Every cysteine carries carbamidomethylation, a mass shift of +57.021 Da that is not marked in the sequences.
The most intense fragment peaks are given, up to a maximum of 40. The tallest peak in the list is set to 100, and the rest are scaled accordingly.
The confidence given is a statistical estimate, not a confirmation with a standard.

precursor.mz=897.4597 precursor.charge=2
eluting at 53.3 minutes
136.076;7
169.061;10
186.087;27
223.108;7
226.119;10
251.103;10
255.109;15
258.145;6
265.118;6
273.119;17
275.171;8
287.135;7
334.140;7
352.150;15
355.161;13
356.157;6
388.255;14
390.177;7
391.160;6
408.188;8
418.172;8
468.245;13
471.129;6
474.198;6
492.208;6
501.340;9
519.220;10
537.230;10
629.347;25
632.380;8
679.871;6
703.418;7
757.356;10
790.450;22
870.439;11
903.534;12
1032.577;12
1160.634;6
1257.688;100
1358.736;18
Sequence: GQSYTPQEISAMILQK, 0.99
Mods: none
Chemical formula: C78H128N20O26S
Calculated monoisotopic mass: 1792.9029 Da
Mass error: +1.1 ppm
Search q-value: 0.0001
Matched peaks: 136.08 = immonium Y; 169.06 = b2-NH3; 186.09 = b2; 223.11 = internal-SY-CO; 226.12 = internal-PQ; 251.10 = internal-SY; 255.11 = b3-H2O; 258.15 = y2-NH3; 265.12 = internal-YT; 273.12 = b3; 275.17 = y2; 334.14 = internal-SYT-H2O; 352.15 = internal-SYT; 355.16 = internal-PQE; 388.26 = y3; 418.17 = b4-H2O; 468.25 = internal-PQEI; 501.34 = y4; 519.22 = b5-H2O; 537.23 = b5; 629.35 = y11++; 632.38 = y5; 679.87 = y12++; 703.42 = y6; 790.45 = y7; 903.53 = y8; 1032.58 = y9; 1160.63 = y10; 1257.69 = y11; 1358.74 = y12

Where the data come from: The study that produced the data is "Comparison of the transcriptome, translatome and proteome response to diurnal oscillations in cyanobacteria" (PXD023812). Organism: Synechocystis sp. PCC 6803 substr. GT-I. Proteins were cut into peptides with trypsin. How were the spectra acquired? On Q Exactive HF, using HCD.